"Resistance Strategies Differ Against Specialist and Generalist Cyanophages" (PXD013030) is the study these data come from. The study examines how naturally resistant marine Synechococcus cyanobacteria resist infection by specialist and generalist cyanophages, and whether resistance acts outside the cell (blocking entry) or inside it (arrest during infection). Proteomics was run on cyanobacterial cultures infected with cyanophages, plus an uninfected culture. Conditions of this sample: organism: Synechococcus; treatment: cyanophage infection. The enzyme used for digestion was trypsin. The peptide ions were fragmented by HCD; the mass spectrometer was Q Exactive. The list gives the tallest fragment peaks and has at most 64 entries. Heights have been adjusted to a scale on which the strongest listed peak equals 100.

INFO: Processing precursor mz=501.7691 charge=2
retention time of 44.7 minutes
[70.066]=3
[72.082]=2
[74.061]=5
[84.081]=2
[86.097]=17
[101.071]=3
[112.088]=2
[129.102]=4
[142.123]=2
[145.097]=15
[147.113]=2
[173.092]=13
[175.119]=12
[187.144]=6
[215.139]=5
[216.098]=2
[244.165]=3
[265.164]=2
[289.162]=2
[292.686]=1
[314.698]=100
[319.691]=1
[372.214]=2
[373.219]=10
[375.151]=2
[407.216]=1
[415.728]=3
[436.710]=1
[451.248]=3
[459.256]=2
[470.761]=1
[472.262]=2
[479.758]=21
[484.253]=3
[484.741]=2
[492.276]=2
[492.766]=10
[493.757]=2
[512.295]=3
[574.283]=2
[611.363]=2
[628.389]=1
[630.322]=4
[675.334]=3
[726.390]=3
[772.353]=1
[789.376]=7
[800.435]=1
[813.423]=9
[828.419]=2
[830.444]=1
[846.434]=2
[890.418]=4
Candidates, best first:
#1 TASDVRPTR, very high
PTMs: none | Molecular formula: C40H71N15O15 | Error: -1.8 ppm | Backbone bonds with an ion: 7 of 8 | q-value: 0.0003 | Neutral mass: 1001.524 Da | Order not fixed by the main ion series: P7-T8
Ion assignments: P immonium 70.066; V immonium 72.082; a1 74.061; R-NH3 immonium 112.088; a2 145.097; b2 173.092; y1 175.119; y4^2+ 265.164; y5^2+ 314.698; y6^2+ 372.214; y3 373.219; b4 375.151; y7-NH3^2+ 407.216; y7^2+ 415.728; y8^2+ 451.248; precursor-H2O^2+ 492.766; y4-NH3 512.295; y5-NH3 611.363; y5 628.389; b6 630.322; y6-NH3 726.390; y7-NH3 813.423; b8 828.419; y7 830.444